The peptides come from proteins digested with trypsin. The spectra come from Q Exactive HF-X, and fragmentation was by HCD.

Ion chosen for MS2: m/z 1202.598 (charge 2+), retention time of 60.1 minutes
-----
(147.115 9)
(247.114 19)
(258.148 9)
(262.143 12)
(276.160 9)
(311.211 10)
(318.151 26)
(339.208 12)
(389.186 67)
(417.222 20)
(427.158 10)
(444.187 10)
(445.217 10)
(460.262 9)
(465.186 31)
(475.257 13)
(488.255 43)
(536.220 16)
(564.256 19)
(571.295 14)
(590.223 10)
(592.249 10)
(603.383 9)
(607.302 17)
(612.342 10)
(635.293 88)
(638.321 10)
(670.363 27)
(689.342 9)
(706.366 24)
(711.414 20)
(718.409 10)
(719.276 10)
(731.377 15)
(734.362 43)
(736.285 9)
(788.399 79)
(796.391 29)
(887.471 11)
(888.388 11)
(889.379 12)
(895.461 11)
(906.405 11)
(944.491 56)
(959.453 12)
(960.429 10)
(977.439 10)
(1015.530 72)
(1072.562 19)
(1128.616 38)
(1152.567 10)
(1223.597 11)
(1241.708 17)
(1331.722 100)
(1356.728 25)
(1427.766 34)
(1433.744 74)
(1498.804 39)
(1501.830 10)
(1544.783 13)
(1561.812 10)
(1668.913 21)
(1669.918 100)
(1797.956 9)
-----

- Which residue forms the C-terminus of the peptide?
  K (lysine).

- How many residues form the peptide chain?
  It has 25 residues.

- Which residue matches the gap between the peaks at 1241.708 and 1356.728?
  The step is 115.020; aspartate (D) has residue mass 115.027 and matches it.

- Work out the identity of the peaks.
  147.115,y1 +K
262.143,y2 +D
475.257,y4 +NV
731.377,y7 +GAQ
788.399,y8 +G
887.471,y9 +V
944.491,y10 +G
1015.530,y11 +A
1128.616,y12 +I
1241.708,y13 +I
1356.728,y14 +D
1427.766,y15 +A
1498.804,y16 +A
1668.913,y18 +GL
1797.956,y19 +E
444.187,b5
906.405,b9
977.439,b10 +A
427.158,b5-NH3
590.223,b6-NH3
719.276,b7-NH3
888.388,b9-H2O
889.379,b9-NH3

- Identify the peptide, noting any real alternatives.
  1. GSGNQYEGLAADIIAGVGGAQNVDK - highly likely
Further peaks fit a co-eluting peptide: VLSLGSTALQPLAEQVGTSFQEK/2 at m/z 1202.16, with y2 276.160, y5 638.321, y7 796.391, y8 895.461, y10 1152.567, y11 1223.597, y13 1433.744, y14 1561.812